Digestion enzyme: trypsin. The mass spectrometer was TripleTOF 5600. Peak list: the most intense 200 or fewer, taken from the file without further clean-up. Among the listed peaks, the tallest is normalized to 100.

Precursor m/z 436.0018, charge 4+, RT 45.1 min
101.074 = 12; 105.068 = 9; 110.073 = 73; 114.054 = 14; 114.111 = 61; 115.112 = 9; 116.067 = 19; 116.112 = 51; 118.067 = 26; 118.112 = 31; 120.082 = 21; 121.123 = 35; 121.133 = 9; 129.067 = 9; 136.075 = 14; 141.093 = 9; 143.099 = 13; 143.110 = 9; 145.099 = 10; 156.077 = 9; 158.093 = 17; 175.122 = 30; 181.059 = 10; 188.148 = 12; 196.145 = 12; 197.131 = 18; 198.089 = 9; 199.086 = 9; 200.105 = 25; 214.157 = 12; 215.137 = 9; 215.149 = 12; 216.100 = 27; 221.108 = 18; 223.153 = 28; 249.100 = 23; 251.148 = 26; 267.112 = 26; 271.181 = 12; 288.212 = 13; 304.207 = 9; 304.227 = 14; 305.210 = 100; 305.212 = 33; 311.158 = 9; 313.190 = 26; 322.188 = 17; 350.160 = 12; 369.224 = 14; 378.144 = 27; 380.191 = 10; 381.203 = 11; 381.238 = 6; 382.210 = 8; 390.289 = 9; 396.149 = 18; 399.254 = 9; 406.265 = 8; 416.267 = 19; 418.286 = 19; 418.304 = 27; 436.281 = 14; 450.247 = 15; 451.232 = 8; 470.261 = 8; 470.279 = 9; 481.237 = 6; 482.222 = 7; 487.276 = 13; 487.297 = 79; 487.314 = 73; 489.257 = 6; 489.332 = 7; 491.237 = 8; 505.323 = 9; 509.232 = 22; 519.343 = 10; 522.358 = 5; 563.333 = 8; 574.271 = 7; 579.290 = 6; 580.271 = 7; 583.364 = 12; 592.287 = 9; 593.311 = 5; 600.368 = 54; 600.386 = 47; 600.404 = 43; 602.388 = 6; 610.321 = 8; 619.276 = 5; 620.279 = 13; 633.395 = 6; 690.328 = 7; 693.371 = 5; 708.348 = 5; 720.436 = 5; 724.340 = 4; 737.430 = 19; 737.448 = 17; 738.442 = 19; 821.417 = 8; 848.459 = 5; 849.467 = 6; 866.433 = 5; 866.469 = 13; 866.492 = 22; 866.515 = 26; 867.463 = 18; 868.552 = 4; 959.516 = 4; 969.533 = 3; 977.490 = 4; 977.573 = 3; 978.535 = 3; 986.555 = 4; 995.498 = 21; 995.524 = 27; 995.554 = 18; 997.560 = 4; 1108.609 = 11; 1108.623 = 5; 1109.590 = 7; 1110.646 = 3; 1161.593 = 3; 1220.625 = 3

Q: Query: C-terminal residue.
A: Arginine (R)

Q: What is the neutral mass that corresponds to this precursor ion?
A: Mass (neutral) 1739.978 Da, computed as (m/z − 1.00728) × 4.

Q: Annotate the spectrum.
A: 175.12: y1; 416.27: y3; 487.30: y4; 600.39: y5; 737.45: y6; 369.22: y6^2+; 866.49: y7; 995.52: y8; 1108.61: y9; 418.30: b1; 505.32: b2; 633.40: b3; 158.09: y1-NH3; 271.18: y2-NH3; 470.28: y4-NH3; 583.36: y5-NH3; 848.46: y7-H2O; 849.47: y7-NH3; 489.26: y8-H2O^2+; 610.32: y10-NH3^2+; 487.31: b2-H2O; 986.56: b6-H2O; 313.19: int(LAQ); 322.19: int(HLA); 450.25: int(HLAQ); 451.23: int(EHLA); 110.07: H immonium; 305.21: whole tag; 114.11: reporter ion; 115.11: reporter ion; 116.11: reporter ion; 118.11: reporter ion

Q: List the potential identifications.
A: [+304.2054]-LSQLEEHLAQLR - 99%

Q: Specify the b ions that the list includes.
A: b1, b2 and b3.